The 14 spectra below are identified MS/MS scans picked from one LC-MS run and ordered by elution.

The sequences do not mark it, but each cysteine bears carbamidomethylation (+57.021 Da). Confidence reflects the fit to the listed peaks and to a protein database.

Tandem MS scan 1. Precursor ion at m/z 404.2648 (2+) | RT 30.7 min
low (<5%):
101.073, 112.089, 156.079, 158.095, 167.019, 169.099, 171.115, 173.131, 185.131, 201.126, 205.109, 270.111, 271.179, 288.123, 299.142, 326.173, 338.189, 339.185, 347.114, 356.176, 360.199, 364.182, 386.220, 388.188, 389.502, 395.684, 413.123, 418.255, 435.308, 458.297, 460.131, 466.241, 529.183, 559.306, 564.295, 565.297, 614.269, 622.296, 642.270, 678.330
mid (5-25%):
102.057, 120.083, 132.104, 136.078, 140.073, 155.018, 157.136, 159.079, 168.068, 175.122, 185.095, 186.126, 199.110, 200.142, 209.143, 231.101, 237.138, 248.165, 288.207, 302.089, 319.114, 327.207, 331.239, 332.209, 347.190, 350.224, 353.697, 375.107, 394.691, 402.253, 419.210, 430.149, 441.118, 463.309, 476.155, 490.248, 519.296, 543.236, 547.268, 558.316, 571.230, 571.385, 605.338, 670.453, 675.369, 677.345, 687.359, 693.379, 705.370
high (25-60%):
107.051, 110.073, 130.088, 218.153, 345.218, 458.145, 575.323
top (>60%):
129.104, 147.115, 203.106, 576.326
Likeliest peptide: HVLIPTK
Conf.: near certain
Modified residues: none
Explained intensity: 30%
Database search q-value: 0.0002
Protein's organism: Brochothrix thermosphacta
Labelled peaks: 110.073 imm. H | 129.104 y1-H2O | 130.088 y1-NH3 | 147.115 y1 | 209.143 a2 | 237.138 b2 | 248.165 y2 | 327.207 y3-H2O | 332.209 b3-H2O | 345.218 y3 | 350.224 b3 | 458.297 y4 | 463.309 b4 | 571.385 y5 | 670.453 y6

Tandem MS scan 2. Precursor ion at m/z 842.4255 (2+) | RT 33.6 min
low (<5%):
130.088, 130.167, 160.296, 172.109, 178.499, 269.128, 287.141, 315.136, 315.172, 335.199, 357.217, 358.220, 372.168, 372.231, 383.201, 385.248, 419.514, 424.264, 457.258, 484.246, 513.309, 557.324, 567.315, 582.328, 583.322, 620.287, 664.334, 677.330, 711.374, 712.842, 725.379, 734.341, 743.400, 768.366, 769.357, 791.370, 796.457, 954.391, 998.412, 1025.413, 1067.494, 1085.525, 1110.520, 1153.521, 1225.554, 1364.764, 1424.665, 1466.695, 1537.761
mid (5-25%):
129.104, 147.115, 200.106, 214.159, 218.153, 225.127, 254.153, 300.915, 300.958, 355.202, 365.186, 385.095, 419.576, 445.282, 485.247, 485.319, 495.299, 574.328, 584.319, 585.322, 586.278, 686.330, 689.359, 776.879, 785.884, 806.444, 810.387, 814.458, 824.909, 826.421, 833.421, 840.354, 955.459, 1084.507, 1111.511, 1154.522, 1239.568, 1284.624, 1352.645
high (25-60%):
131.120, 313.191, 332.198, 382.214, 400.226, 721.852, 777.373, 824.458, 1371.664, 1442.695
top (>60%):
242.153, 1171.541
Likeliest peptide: IQASISEEHDEINAK
Conf.: near certain
Modified residues: none
Explained intensity: 73%
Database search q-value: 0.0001
Protein's organism: Brochothrix thermosphacta
Labelled peaks: 129.104 y1-H2O | 130.088 y1-NH3 | 147.115 y1 | 172.109 internal QA-CO | 200.106 internal QA | 214.159 a2 | 218.153 y2 | 225.127 b2-NH3 | 242.153 b2 | 269.128 internal QAS-H2O | 287.141 internal QAS | 313.191 b3 | 315.172 y3-NH3 | 332.198 y3 | 372.231 a4 | 382.214 b4-H2O | 383.201 b4-NH3 | 400.226 b4 | 445.282 y4 | 495.299 b5-H2O | 513.309 b5 | 574.328 y5 | 582.328 b6-H2O | 583.322 b6-NH3 | 586.278 y10²⁺ | 620.287 b11²⁺ | 677.330 y12-H2O²⁺ | 686.330 y12²⁺ | 689.359 y6 | 711.374 b7-H2O | 712.842 y13-H2O²⁺ | 721.852 y13²⁺ | 776.879 y14-H2O²⁺ | 777.373 y14-NH3²⁺ | 785.884 y14²⁺ | 826.421 y7 | 833.421 precursor-H2O²⁺ | 955.459 y8 | 1084.507 y9 | 1110.520 b10 | 1153.521 y10-H2O | 1154.522 y10-NH3 | 1171.541 y10 | 1239.568 b11 | 1284.624 y11 | 1352.645 b12 | 1371.664 y12 | 1442.695 y13 | 1466.695 b13

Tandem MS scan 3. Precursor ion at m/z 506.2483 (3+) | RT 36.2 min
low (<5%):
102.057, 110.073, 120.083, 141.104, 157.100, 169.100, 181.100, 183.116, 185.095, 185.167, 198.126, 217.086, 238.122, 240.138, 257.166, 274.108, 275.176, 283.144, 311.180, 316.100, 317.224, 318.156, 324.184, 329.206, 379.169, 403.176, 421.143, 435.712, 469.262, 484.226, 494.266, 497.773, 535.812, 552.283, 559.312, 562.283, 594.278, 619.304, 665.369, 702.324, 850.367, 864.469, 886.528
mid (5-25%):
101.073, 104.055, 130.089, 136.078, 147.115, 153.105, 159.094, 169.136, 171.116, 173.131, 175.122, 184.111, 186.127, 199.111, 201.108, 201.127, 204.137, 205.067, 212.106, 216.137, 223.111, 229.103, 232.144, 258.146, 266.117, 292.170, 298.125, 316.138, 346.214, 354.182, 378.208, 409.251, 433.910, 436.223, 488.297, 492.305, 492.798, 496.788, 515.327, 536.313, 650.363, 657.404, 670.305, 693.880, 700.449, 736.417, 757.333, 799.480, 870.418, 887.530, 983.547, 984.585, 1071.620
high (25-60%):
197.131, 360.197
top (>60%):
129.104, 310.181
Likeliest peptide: LSEGM(ox)ILSGEHDGR
Conf.: very likely
Modified residues: oxidation on M5
Explained intensity: 12%
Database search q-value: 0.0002
Protein's organism: Brochothrix thermosphacta
Labelled peaks: 102.057 imm. E | 104.055 imm. M | 110.073 imm. H | 173.131 a2 | 175.122 y1 | 183.116 b2-H2O | 201.127 b2 | 232.144 y2 | 379.169 y7²⁺ | 435.712 y8²⁺ | 484.226 y4 | 562.283 y11-CH4SO²⁺ | 594.278 y11²⁺ | 670.305 y6 | 702.324 y13²⁺ | 757.333 y7 | 870.418 y8

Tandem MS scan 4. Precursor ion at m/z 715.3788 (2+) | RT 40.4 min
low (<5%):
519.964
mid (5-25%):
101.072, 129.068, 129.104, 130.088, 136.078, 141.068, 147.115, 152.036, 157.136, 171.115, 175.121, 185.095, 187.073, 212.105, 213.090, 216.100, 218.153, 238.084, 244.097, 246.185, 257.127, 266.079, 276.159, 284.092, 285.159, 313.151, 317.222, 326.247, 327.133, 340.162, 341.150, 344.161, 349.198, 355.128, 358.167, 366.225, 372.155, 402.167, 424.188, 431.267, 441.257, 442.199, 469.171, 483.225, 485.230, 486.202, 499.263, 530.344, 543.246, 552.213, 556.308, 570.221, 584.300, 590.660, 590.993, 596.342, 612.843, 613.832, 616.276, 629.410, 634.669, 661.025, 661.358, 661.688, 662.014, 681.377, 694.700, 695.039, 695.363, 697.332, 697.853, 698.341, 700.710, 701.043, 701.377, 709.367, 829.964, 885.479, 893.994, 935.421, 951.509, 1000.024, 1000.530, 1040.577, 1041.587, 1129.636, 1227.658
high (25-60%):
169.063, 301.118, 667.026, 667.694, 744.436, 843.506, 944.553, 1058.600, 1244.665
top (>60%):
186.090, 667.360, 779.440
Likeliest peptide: GQDANTVDVVNAVK
Conf.: near certain
Modified residues: none
Explained intensity: 39%
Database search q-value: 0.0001
Labelled peaks: 101.072 imm. Q | 129.104 y1-H2O | 130.088 y1-NH3 | 147.115 y1 | 169.063 b2-NH3 | 186.090 b2 | 246.185 y2 | 284.092 b3-NH3 | 285.159 internal VNA | 301.118 b3 | 317.222 y3 | 344.161 a4 | 355.128 b4-NH3 | 372.155 b4 | 402.167 internal DANT | 431.267 y4 | 469.171 b5-NH3 | 486.202 b5 | 570.221 b6-NH3 | 613.832 y12-H2O²⁺ | 629.410 y6 | 744.436 y7 | 843.506 y8 | 944.553 y9 | 1058.600 y10 | 1129.636 y11 | 1244.665 y12

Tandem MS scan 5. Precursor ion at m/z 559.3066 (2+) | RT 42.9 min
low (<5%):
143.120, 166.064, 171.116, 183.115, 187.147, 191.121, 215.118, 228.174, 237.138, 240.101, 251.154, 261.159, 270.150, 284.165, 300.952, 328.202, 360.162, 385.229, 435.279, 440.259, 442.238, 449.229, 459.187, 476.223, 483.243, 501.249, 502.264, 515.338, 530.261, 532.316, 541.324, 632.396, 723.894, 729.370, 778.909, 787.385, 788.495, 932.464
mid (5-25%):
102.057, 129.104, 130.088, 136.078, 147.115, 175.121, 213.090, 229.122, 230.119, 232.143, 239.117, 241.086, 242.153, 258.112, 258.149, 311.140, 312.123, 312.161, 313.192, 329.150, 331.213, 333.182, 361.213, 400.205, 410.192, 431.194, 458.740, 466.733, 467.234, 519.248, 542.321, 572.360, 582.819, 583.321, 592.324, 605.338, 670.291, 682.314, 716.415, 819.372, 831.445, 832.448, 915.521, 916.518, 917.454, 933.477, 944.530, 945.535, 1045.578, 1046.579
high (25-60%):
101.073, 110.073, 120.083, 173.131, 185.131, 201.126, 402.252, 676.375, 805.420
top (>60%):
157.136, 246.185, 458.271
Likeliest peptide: AIQEAFPDVK
Conf.: near certain
Modified residues: none
Explained intensity: 47%
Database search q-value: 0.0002
Protein's organism: Brochothrix thermosphacta
Labelled peaks: 101.073 imm. Q | 102.057 imm. E | 120.083 imm. F | 129.104 y1-H2O | 130.088 y1-NH3 | 147.115 y1 | 157.136 a2 | 185.131 b2 | 228.174 y2-H2O | 246.185 y2 | 311.140 internal QEA-H2O | 312.161 internal PDV | 313.192 b3 | 329.150 internal QEA | 360.162 internal FPD | 361.213 y3 | 440.259 y4-H2O | 442.238 b4 | 458.271 y4 | 476.223 internal QEAF | 605.338 y5 | 676.375 y6 | 805.420 y7 | 933.477 y8

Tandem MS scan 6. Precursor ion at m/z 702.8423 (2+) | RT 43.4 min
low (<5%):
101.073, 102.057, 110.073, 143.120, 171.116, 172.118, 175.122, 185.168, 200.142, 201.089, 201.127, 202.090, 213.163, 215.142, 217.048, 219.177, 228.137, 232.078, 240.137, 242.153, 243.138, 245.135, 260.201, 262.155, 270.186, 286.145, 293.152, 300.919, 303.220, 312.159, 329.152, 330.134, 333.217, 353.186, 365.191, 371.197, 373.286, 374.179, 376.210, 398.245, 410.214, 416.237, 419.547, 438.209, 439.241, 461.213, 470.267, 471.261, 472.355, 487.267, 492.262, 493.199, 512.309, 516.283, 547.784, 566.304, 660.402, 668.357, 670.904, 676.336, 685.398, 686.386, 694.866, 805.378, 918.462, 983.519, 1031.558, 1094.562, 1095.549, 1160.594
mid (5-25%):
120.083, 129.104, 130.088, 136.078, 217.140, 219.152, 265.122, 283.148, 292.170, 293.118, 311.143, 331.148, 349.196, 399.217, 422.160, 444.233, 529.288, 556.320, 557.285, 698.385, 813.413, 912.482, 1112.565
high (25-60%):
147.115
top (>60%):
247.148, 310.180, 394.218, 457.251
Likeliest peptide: YEEAVDWIHSR
Conf.: very likely
Modified residues: none
Explained intensity: 14%
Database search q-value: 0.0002
Labelled peaks: 102.057 imm. E | 110.073 imm. H | 136.078 imm. Y | 175.122 y1 | 262.155 y2 | 265.122 a2 | 293.118 b2 | 399.217 y3 | 422.160 b3 | 492.262 y8²⁺ | 493.199 b4 | 512.309 y4 | 547.784 y9-H2O²⁺ | 698.385 y5 | 813.413 y6 | 912.482 y7 | 983.519 y8 | 1094.562 y9-H2O | 1095.549 y9-NH3 | 1112.565 y9
Further peaks fit a co-eluting peptide: MIELIEDEEKR (2+), giving 245.135 b2 | 303.220 y2 | 374.179 b3 | 487.267 b4 | 676.336 y5 | 805.378 y6 | 918.462 y7 | 1031.558 y8 | 1160.594 y9

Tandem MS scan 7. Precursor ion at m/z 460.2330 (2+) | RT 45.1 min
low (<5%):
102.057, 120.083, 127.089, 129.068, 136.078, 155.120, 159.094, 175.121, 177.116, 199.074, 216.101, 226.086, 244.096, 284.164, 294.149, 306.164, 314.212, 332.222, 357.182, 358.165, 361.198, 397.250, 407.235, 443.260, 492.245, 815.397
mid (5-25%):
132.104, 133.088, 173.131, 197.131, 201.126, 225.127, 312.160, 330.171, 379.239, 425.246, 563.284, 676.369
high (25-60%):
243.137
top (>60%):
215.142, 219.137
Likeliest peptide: NELAWMR
Conf.: very likely
Modified residues: none
Explained intensity: 8%
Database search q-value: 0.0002
Protein's organism: Brochothrix thermosphacta
Labelled peaks: 102.057 imm. E | 159.094 imm. W | 175.121 y1 | 216.101 a2 | 226.086 b2-H2O | 244.096 b2 | 306.164 y2 | 357.182 b3 | 492.245 y3 | 563.284 y4 | 676.369 y5

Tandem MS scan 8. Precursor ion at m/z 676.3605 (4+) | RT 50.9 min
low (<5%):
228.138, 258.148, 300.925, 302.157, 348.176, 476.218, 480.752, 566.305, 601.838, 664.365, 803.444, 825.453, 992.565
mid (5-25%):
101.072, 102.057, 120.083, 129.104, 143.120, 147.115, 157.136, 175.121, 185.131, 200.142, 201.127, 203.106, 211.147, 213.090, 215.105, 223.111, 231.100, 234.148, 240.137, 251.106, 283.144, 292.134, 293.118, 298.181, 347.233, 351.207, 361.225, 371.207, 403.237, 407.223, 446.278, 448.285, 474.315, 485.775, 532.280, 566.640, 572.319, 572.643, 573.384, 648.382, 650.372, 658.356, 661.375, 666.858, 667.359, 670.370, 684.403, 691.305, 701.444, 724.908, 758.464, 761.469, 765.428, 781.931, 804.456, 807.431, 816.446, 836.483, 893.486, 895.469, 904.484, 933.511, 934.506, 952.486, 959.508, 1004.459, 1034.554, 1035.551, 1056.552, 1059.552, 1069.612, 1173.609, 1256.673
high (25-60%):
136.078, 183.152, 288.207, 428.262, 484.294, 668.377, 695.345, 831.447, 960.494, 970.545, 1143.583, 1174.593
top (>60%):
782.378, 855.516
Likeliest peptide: LAEKLELGPHNFVNSTGLSYEDIR
Conf.: near certain
Modified residues: none
Explained intensity: 30%
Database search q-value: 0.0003
Protein's organism: Brochothrix thermosphacta
Labelled peaks: 102.057 imm. E | 120.083 imm. F | 136.078 imm. Y | 157.136 a2 | 175.121 y1 | 185.131 b2 | 240.137 internal GLS-H2O | 258.148 internal GLS | 288.207 y2 | 348.176 y5²⁺ | 403.237 y3 | 532.280 y4 | 601.838 b11²⁺ | 666.858 b12-NH3²⁺ | 667.359 b12-NH3²⁺ 13C | 684.403 b6 | 695.345 y5 | 724.908 b13²⁺ | 781.931 b14²⁺ | 782.378 y6 | 816.446 b15-H2O²⁺ | 825.453 b15²⁺ | 895.469 y7 | 904.484 b17²⁺ | 952.486 y8
Further peaks fit a co-eluting peptide: RVDIPSYQVDPGQVISVR (3+), giving 361.225 y3 | 371.207 b3 | 484.294 b4 | 573.384 y5 | 668.377 b6 | 701.444 y6 | 758.464 y7 | 831.447 b7 | 855.516 y8 | 959.508 b8 | 970.545 y9 | 1069.612 y10 | 1173.609 b10

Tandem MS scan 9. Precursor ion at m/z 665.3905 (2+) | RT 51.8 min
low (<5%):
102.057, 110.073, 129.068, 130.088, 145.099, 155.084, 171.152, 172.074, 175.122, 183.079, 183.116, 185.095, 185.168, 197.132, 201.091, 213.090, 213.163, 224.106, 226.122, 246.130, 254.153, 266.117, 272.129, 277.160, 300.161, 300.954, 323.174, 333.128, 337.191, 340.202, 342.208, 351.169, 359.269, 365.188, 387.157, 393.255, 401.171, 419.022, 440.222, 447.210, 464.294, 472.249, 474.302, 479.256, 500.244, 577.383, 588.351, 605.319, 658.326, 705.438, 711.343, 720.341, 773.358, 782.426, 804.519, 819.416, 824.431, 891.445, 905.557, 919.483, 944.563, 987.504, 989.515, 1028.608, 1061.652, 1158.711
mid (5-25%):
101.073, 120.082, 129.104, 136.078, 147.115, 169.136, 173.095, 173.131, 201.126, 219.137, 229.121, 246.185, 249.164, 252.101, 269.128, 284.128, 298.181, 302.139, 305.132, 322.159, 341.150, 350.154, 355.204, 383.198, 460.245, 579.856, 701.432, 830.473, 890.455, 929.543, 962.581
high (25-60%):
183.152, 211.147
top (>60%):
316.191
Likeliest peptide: NGPVGTVQLAFVK
Conf.: very likely
Modified residues: none
Explained intensity: 16%
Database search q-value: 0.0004
Protein's organism: Brochothrix thermosphacta
Labelled peaks: 101.073 imm. Q | 120.082 imm. F | 129.104 y1-H2O | 130.088 y1-NH3 | 147.115 y1 | 172.074 b2 | 246.185 y2 | 252.101 b3-NH3 | 269.128 b3 | 351.169 b4-NH3 | 393.255 y3 | 464.294 y4 | 577.383 y5 | 579.856 y11²⁺ | 705.438 y6 | 905.557 y8 | 944.563 y9-H2O | 962.581 y9 | 1061.652 y10 | 1158.711 y11
Further peaks fit a co-eluting peptide: DPQVAVDELMGR (2+), giving 175.122 y1 | 213.090 b2 | 341.150 b3 | 440.222 b4 | 605.319 y5 | 720.341 y6 | 819.416 y7 | 890.455 y8

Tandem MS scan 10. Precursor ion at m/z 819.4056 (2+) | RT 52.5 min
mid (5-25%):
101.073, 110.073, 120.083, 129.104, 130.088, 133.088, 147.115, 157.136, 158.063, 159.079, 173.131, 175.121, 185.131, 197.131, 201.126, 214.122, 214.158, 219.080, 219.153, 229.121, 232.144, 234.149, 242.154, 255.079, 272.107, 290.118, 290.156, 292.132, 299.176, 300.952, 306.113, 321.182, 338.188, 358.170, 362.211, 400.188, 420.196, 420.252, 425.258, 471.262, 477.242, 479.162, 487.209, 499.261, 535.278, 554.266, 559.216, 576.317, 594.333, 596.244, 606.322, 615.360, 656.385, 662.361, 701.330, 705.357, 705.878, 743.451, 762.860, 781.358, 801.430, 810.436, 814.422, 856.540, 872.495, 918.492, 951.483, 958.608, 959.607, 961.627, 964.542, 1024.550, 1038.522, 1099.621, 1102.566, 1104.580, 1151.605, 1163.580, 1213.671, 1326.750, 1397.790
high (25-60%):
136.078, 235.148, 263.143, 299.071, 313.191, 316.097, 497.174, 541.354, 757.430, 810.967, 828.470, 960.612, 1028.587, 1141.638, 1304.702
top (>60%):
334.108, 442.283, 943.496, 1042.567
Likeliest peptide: IDEEISHIFSEYR
Conf.: very likely
Modified residues: none
Explained intensity: 13%
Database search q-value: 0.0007
Labelled peaks: 110.073 imm. H | 120.083 imm. F | 136.078 imm. Y | 175.121 y1 | 201.126 a2 | 229.121 b2 | 338.188 y2 | 358.170 b3 | 487.209 b4 | 554.266 y4 | 701.330 y5 | 705.357 y11²⁺ | 762.860 y12²⁺ | 814.422 y6 | 951.483 y7 | 1038.522 y8 | 1151.605 y9
Further peaks fit a co-eluting peptide: QIALNAGVEGAVIVER (2+), giving 242.154 b2 | 313.191 b3 | 743.451 y7 | 872.495 y8 | 1024.550 b11 | 1028.587 y10 | 1099.621 y11 | 1213.671 y12 | 1326.750 y13 | 1397.790 y14

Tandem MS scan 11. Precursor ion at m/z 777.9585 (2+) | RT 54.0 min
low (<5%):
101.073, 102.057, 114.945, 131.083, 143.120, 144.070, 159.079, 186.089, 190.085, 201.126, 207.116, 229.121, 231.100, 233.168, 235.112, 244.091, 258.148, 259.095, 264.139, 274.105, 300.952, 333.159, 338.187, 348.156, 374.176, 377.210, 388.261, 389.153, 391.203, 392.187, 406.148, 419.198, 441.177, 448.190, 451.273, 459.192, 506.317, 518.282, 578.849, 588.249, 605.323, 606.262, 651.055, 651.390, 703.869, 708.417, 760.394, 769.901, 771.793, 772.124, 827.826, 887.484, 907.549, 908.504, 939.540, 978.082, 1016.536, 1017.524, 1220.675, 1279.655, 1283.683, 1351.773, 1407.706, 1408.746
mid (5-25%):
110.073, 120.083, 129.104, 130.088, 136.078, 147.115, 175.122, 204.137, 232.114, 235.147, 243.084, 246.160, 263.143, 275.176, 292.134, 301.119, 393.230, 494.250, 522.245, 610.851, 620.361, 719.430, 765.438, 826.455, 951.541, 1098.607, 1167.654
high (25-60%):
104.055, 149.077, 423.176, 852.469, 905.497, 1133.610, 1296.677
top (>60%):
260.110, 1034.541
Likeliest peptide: LRDINVDIIDLAGK
Conf.: very likely
Modified residues: none
Explained intensity: 7%
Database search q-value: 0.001
Protein's organism: Brochothrix thermosphacta
Labelled peaks: 129.104 y1-H2O | 130.088 y1-NH3 | 147.115 y1 | 204.137 y2 | 258.148 y3-NH3 | 275.176 y3 | 388.261 y4 | 826.455 b7 | 939.540 b8 | 1167.654 b10 | 1351.773 b12
Further peaks fit a co-eluting peptide: SADGQFVSGGSILYR (2+), giving 159.079 b2 | 175.122 y1 | 274.105 b3 | 338.187 y2 | 451.273 y3 | 459.192 b5 | 606.262 b6 | 651.390 y5 | 708.417 y6 | 765.438 y7 | 852.469 y8 | 951.541 y9 | 1098.607 y10

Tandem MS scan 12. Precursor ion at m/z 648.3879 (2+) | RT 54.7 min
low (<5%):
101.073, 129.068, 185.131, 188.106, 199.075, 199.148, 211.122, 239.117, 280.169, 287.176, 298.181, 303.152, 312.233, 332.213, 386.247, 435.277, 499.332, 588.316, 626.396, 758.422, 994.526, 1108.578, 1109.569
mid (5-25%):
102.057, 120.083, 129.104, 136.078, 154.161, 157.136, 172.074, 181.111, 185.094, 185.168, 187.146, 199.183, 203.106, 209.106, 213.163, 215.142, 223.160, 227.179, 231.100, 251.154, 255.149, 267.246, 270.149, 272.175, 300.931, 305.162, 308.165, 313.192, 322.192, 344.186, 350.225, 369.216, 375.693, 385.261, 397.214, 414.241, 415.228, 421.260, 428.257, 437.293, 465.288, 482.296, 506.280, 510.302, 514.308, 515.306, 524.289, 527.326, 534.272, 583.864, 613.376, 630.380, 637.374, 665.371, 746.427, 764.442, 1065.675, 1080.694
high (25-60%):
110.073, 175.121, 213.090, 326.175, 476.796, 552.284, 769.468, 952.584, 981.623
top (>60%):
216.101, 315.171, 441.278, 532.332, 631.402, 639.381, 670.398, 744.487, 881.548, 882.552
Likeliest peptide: ETIAHLVPLFR
Conf.: near certain
Modified residues: none
Explained intensity: 59%
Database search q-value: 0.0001
Protein's organism: Brochothrix thermosphacta
Labelled peaks: 102.057 a1 | 110.073 imm. H | 120.083 imm. F | 157.136 internal IA-CO | 175.121 y1 | 181.111 internal AH-CO | 185.131 internal IA | 185.168 internal LV-CO | 187.146 internal TI-CO | 203.106 a2 | 209.106 internal AH | 213.090 b2-H2O | 213.163 internal LV | 215.142 internal TI | 223.160 internal HL-CO | 231.100 b2 | 251.154 internal HL | 305.162 y2-NH3 | 322.192 y2 | 326.175 b3-H2O | 344.186 b3 | 350.225 internal HLV | 397.214 b4-H2O | 415.228 b4 | 421.260 internal AHLV | 435.277 y3 | 441.278 y7²⁺ | 476.796 y8²⁺ | 515.306 y4-NH3 | 524.289 a5 | 532.332 y4 | 534.272 b5-H2O | 552.284 b5 | 583.864 y10²⁺ | 631.402 y5 | 637.374 a6 | 639.381 precursor-H2O²⁺ | 665.371 b6 | 744.487 y6 | 746.427 b7-H2O | 764.442 b7 | 881.548 y7 | 952.584 y8 | 1065.675 y9
Further peaks fit a co-eluting peptide: TNVVLVGVELPR (2+), giving 216.101 b2 | 272.175 y2 | 315.171 b3 | 385.261 y3 | 414.241 b4 | 514.308 y4 | 527.326 b5 | 613.376 y5 | 626.396 b6 | 670.398 y6 | 769.468 y7 | 882.552 y8 | 981.623 y9 | 1080.694 y10

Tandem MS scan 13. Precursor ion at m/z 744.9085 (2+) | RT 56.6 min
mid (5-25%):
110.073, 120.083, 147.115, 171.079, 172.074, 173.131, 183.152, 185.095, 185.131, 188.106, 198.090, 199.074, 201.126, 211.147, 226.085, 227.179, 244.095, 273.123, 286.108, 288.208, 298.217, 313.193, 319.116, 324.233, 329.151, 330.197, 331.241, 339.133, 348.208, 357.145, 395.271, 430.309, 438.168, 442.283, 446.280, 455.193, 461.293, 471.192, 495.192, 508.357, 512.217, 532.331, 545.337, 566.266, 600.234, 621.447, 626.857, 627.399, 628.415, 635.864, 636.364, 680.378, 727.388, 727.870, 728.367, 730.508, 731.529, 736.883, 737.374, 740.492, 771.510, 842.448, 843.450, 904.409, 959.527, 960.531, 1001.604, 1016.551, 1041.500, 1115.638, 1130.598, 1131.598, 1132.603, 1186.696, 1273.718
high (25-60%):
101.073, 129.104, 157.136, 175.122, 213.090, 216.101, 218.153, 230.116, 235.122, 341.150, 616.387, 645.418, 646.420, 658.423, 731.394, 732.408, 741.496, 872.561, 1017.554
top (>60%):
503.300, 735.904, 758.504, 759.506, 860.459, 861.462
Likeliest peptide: QSSANETILDVLAK
Conf.: near certain
Modified residues: none
Explained intensity: 24%
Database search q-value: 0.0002
Protein's organism: Brochothrix thermosphacta
Labelled peaks: 101.073 a1 | 129.104 y1-H2O | 147.115 y1 | 188.106 a2 | 198.090 b2-H2O | 199.074 b2-NH3 | 201.126 y2-NH3 | 216.101 b2 | 218.153 y2 | 273.123 internal SAN | 286.108 b3-NH3 | 331.241 y3 | 357.145 b4-NH3 | 430.309 y4 | 471.192 b5-NH3 | 545.337 y5 | 600.234 b6-NH3 | 658.423 y6 | 735.904 precursor-H2O²⁺ | 771.510 y7 | 872.561 y8 | 1001.604 y9 | 1041.500 b10-H2O | 1115.638 y10 | 1186.696 y11 | 1273.718 y12
Further peaks fit a co-eluting peptide: HPIIALLPDQNGVEDLGGTLR (3+), giving 175.122 y1 | 235.122 b2 | 288.208 y2 | 348.208 b3 | 446.280 y4 | 461.293 b4 | 503.300 y5 | 532.331 b5 | 616.387 y6 | 645.418 b6 | 758.504 b7 | 860.459 y8 | 959.527 y9 | 1016.551 y10 | 1130.598 y11

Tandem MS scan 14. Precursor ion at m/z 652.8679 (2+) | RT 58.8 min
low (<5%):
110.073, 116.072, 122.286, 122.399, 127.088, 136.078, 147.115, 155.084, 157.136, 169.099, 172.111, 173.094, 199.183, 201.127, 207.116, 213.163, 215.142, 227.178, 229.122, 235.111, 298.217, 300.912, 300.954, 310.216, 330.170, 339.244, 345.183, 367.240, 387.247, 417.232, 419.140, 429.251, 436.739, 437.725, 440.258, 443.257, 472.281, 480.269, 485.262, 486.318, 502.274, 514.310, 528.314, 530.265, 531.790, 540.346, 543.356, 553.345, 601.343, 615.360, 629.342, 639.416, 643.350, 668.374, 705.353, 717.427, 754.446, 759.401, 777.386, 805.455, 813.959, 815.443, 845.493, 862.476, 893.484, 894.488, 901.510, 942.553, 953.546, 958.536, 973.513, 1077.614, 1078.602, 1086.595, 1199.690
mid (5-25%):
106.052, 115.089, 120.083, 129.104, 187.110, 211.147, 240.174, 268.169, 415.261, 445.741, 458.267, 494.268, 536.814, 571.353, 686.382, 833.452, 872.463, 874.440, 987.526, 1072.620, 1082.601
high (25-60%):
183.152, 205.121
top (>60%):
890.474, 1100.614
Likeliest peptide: KTDLLDFGPIVS
Conf.: near certain
Modified residues: none
Explained intensity: 75%
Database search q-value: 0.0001
Protein's organism: Brochothrix thermosphacta
Labelled peaks: 106.052 y1 | 120.083 imm. F | 127.088 internal GP-CO | 155.084 internal GP | 183.152 internal PI-CO | 187.110 y2-H2O | 199.183 internal LL-CO | 201.127 internal DL-CO | 205.121 y2 | 211.147 internal PI | 213.163 internal IV | 227.178 internal LL | 229.122 internal DL | 268.169 internal GPI | 310.216 internal PIV | 330.170 internal TDL | 345.183 b3 | 367.240 internal GPIV | 415.261 y4 | 417.232 b7²⁺ | 436.739 b8-H2O²⁺ | 440.258 b4-H2O | 443.257 internal TDLL | 445.741 b8²⁺ | 458.267 b4 | 472.281 y5 | 485.262 b9-H2O²⁺ | 494.268 b9²⁺ | 543.356 a5 | 553.345 b5-H2O | 571.353 b5 | 601.343 y6-H2O | 668.374 b6-H2O | 686.382 b6 | 805.455 a7 | 815.443 b7-H2O | 833.452 b7 | 862.476 a8 | 872.463 b8-H2O | 890.474 b8 | 987.526 b9 | 1072.620 a10 | 1082.601 b10-H2O | 1100.614 b10 | 1199.690 b11

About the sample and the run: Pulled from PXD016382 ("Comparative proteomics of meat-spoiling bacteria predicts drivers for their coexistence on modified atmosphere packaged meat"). Experimental condition: material: bacterial cells; medium: meat simulation medium; time: exponential growth phase. enzyme=trypsin. Acquisition: HCD on Q Exactive HF-X.